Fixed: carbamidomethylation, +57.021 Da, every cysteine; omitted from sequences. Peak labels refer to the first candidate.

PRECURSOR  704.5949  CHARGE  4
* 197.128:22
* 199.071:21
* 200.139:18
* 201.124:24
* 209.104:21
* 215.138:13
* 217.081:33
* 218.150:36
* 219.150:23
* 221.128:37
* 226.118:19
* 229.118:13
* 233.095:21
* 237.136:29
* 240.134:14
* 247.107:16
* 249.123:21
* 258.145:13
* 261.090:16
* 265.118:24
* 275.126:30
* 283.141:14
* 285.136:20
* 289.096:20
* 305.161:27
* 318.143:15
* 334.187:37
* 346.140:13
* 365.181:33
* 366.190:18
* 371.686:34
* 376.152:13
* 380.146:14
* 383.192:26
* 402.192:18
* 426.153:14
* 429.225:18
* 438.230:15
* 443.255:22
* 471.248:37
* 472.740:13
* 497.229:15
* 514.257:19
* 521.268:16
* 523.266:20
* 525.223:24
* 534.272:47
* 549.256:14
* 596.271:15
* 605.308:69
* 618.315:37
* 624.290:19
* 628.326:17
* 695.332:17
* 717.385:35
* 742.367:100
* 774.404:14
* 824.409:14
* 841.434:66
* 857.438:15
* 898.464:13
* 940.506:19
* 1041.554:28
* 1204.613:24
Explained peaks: y2-H2O at 200.139; y2-NH3 at 201.124; y2 at 218.150; int VGT-H2O at 240.134; int VGT at 258.145; b3 at 283.141; int AGC at 289.096; int PVH at 334.187; b4-NH3 at 365.181; y7++ at 371.686; int SEY at 380.146; b11+++ at 383.192; int HAGC at 426.153; b9-H2O++ at 471.248; y5 at 534.272; y6 at 605.308; int PVHHF at 618.315; int PVHHFV at 717.385; y7 at 742.367; y8-NH3 at 824.409; y8 at 841.434; y9 at 940.506; y10 at 1041.554; y11 at 1204.613
Suggested sequence: GQPVHHFVGTSTFSEYTVVHAGCVAK - 90%
Mods: only the fixed ones | Calculated monoisotopic mass: 2814.3548 Da | Precursor error: -1.5 ppm | Share of listed intensity explained: 50% | Backbone bonds with an ion: 10 of 25 | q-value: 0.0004 | Order taken from the database: G1-P3, V4-S11, T12-E15, G22-V24, A25-K26

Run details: The protease here was trypsin. Fragmentation technique: HCD.